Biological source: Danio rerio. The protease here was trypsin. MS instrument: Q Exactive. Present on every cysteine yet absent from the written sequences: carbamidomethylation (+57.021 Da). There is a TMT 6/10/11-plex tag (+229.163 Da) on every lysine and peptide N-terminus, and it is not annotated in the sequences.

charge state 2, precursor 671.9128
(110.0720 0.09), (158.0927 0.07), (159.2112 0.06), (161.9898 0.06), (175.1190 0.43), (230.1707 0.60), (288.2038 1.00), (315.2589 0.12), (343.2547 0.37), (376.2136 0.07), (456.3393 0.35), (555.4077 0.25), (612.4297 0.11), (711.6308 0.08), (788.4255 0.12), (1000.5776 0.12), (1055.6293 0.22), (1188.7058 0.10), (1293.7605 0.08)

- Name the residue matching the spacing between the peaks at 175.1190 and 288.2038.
  Peak-to-peak difference 113.0848; matches leucine or isoleucine (L/I), residue mass 113.0841.

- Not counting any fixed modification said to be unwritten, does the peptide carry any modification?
  No, nothing to report.

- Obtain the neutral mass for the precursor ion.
  A neutral mass of 1341.811 Da follows from (m/z − 1.00728) × 2.

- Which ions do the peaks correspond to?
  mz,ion
175.1190,y1
288.2038,y2
788.4255,y7
1000.5776,y9
343.2547,b1
456.3393,b2
555.4077,b3
612.4297,b4
1055.6293,b8
158.0927,y1-NH3
315.2589,a1
230.1707,whole tag

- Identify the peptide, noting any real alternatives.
  LLVGTQVDLR (confident)

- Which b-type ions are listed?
  b1, b2, b3, b4 and b8.

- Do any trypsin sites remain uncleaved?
  It has none.

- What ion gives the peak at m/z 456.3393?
  m/z 456.3393, ion b2, the first 2 residues (LL), charge 1+.